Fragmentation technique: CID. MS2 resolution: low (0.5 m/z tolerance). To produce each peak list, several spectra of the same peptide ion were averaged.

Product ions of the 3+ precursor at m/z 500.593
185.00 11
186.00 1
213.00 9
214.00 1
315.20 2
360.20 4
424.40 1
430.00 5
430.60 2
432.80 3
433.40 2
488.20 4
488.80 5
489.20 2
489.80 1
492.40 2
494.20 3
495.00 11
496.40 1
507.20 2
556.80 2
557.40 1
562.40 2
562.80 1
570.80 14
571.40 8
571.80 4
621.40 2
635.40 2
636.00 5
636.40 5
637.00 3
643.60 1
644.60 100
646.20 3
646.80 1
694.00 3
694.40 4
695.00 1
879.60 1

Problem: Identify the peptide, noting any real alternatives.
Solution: IVFFEDKNFQGR (0.99)

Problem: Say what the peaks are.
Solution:
185.00: a2
213.00: b2
430.00: y10 3+
432.80: y7 2+
495.00: parent-H2O 3+
570.80: y9 2+ or b9 2+
636.40: b5
644.60: y10 2+
694.00: y11 2+

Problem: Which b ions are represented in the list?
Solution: b2 and b5.